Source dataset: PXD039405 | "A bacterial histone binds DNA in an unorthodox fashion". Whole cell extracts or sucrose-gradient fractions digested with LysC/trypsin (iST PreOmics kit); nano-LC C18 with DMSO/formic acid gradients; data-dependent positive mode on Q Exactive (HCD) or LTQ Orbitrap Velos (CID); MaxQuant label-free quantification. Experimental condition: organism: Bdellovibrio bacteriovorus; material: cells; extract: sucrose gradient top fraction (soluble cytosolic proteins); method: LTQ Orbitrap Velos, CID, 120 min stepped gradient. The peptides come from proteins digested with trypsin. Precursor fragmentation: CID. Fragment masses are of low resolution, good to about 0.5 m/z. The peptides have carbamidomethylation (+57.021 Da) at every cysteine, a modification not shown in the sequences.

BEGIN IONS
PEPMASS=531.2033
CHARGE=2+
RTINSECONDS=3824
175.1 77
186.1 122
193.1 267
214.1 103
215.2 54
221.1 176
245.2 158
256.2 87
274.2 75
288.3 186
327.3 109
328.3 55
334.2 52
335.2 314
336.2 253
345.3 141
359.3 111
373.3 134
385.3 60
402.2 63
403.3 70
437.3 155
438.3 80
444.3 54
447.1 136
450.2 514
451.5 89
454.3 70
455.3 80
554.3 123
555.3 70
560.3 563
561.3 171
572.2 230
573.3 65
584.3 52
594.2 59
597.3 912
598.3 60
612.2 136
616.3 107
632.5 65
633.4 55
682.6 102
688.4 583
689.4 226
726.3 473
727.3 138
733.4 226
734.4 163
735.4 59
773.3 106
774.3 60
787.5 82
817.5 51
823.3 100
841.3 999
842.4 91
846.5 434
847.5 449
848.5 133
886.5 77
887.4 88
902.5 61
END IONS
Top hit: GYDEFDCR
P(correct): 0.99
Lower-ranked matches: none close
Chemical formula: C44H60N12O17S
Calculated mass: 1060.3920 Da
Intensity explained: 40%
Bonds covered: 6 of 7
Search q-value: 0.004
Neutral mass: 1060.392 Da
Specificity: one end was not made by the enzyme
Order not fixed by the main ion series: G1-Y2
Explained peaks:
  841.3 y6
  597.3 y4
  450.2 y3
  726.3 y5
  335.2 y2
  193.1 a2
  221.1 b2
  612.2 b5
  447.1 b4-H2O
  823.3 y6-H2O
  842.4 y6 iso1
  887.4 b7
  175.1 y1
  598.3 y4 iso1
  594.2 b5-H2O
  584.3 a5